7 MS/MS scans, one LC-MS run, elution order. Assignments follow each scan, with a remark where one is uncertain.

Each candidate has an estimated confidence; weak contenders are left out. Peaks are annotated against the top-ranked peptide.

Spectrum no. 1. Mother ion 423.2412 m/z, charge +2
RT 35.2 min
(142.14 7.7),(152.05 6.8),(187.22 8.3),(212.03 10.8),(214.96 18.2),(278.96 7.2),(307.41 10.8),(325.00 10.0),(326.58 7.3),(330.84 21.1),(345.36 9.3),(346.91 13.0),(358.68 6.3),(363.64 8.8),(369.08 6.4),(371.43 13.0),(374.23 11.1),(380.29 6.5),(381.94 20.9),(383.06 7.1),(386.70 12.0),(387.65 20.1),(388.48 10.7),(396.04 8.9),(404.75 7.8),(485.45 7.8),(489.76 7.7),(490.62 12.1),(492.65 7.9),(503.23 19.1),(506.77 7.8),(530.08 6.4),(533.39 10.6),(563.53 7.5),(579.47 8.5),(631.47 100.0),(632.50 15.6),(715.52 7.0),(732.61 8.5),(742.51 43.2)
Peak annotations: a2 at 187.22 | y5-H2O at 485.45 | y5 at 503.23 | y6 at 631.47 | y6+i at 632.50 | y7-NH3 at 715.52 | y7 at 732.61
Peptide matches:
* LTQDAVAK [low, 50%]
* LTQLNEK [very low, 20%]

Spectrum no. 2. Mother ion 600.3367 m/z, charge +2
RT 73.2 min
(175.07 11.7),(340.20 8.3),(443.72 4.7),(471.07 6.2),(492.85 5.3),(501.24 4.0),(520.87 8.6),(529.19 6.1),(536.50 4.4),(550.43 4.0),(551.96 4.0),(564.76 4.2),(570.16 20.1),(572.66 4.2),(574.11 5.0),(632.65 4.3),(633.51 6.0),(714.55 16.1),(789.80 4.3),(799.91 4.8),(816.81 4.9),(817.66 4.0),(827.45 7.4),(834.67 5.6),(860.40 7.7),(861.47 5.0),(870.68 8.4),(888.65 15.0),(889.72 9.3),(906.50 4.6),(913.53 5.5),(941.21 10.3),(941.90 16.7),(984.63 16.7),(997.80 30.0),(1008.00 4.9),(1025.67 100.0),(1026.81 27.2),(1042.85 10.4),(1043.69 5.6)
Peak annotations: y1 at 175.07 | a5 at 529.19 | y7 at 827.45 | b9 at 1025.67 | b9+i at 1026.81
Peptide matches:
* (pyro)-QFNALAQLRR [fairly high, 90%]
Precursor mass error: +1.5 ppm; Bonds covered: 2 of 9; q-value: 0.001; Protein: Leucine-rich repeat-containing protein 49 (LRRC49, A0A3Q1N514); Stretches of unproven order: Q1-N3, A4-R9

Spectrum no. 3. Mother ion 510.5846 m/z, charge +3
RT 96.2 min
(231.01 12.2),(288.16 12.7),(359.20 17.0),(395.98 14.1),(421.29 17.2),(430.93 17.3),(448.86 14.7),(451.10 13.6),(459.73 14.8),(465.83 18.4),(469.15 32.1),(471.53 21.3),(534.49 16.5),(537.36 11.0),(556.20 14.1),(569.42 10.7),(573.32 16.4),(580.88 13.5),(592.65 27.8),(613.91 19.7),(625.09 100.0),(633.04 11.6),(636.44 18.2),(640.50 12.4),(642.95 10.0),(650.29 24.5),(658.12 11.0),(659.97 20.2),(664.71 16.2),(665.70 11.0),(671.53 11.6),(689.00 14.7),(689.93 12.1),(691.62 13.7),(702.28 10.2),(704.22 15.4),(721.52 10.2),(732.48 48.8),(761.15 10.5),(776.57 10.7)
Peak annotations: no ion series assigned
Peptide matches: no peptide assigned

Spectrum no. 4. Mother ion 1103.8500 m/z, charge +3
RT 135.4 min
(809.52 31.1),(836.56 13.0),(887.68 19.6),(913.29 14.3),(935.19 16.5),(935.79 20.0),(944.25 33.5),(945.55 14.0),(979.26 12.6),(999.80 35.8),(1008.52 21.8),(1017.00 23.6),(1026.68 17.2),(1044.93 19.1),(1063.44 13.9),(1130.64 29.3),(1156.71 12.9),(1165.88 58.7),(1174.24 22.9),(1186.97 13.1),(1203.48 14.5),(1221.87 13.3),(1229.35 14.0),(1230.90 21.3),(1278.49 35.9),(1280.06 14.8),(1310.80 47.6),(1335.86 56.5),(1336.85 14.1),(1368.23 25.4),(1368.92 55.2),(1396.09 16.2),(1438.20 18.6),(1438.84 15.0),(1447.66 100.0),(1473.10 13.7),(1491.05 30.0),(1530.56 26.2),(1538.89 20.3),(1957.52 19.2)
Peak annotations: no ion series assigned
Peptide matches: unidentified

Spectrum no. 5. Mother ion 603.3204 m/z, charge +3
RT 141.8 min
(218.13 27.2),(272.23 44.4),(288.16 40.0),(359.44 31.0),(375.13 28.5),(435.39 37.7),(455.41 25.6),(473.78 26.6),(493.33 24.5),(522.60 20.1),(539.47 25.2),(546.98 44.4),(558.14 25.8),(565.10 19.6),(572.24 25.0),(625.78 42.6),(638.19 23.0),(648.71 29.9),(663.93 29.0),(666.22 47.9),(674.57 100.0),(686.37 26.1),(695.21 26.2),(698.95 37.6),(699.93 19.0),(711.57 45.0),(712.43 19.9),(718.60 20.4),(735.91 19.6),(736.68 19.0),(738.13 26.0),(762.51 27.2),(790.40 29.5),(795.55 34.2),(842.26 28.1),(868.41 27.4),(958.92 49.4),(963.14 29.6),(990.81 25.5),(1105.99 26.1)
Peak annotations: no ion series assigned
Peptide matches: no reliable match

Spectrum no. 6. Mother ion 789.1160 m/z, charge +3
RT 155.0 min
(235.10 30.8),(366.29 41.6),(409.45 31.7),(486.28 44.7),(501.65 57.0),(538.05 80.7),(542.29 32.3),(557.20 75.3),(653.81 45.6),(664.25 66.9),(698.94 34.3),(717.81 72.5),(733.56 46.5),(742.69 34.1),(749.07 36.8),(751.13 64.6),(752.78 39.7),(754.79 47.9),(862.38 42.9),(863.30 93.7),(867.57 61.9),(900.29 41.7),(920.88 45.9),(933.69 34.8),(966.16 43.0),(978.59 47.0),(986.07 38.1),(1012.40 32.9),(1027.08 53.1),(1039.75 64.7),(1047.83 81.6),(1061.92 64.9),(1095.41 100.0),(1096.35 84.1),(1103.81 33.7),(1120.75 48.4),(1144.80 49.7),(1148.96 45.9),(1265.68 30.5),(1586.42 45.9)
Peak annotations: no ion series assigned
Peptide matches: unknown

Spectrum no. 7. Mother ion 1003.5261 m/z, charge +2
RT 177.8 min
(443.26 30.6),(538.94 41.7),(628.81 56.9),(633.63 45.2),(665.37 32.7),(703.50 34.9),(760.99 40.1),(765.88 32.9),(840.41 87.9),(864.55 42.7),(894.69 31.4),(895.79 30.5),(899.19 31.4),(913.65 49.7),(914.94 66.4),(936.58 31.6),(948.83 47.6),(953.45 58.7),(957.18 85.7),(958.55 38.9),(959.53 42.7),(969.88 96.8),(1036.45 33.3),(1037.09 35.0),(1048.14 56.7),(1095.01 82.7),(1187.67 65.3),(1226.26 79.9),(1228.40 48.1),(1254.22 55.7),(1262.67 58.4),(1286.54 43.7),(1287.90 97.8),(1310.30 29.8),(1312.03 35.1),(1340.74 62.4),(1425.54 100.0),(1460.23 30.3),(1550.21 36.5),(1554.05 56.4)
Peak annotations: no ion series assigned
Peptide matches: no reliable match

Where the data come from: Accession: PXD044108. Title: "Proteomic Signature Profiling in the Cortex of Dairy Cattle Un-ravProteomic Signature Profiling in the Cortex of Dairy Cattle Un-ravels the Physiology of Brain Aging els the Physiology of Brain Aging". Species sampled: Bos taurus. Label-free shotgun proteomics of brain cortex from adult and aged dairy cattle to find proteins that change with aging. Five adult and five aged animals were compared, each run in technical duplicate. Recorded for this sample: material: brain cortex; health: healthy; treatment: aged (16-24 years). Digestion of the proteins employed trypsin. MS instrument: LTQ Orbitrap | fragmentation: CID. Fragments were measured at unit resolution, so match them within 0.5 m/z.